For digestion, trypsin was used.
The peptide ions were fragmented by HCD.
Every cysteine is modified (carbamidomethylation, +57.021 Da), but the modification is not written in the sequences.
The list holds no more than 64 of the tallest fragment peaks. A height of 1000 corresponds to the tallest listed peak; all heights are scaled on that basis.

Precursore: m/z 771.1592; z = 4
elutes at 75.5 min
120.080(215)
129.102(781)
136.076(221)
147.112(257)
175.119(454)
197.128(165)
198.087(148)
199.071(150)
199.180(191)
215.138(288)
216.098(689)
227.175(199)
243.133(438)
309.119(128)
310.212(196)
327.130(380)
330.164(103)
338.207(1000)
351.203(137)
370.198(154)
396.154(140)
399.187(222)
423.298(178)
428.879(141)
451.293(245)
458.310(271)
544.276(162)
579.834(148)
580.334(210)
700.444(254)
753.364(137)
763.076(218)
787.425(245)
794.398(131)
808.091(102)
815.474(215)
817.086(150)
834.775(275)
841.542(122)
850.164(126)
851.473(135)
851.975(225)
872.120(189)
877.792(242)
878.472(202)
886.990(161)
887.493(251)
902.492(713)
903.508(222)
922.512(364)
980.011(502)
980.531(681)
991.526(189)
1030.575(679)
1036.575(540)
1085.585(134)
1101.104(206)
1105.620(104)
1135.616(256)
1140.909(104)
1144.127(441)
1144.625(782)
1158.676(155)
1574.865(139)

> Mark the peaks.
y1 = 175.119; a2 = 197.128; a3 = 310.212; b3 = 338.207; a4 = 423.298; b4 = 451.293; y4 = 458.310; y10^2 = 579.834; b5 = 580.334; y6 = 700.444; y21^3 = 763.076; y14^2 = 787.425; y7 = 815.474; y23^3 = 834.775; y15^2 = 851.473; y15^2 13C = 851.975; y24^3 = 877.792; y16-17^2 = 878.472; y16^2 = 886.990; y16^2 13C = 887.493; y8 = 902.492; y17^2 = 922.512; y18^2 = 980.011; y9 = 1030.575; y19^2 = 1036.575; b10-18 = 1105.620; y21-17^2 = 1135.616; y21^2 = 1144.127; y21^2 13C = 1144.625; y10 = 1158.676

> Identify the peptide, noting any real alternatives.
[Gln->pyro-Glu]-QLLLESQSQLDAAKSEAQKQSDELALVR, 99%

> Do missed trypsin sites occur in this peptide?
2 missed, following K14 and K19.

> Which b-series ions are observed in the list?
b3, b4 and b5.

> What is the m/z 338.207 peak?
m/z: 338.207 | Ion: b3 | Description: the first 3 residues (QLL), charge 1+

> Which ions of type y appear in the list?
y1, y4, y6, y7, y8, y9, y10, y14, y15, y16, y17, y18, y19, y21, y23 and y24.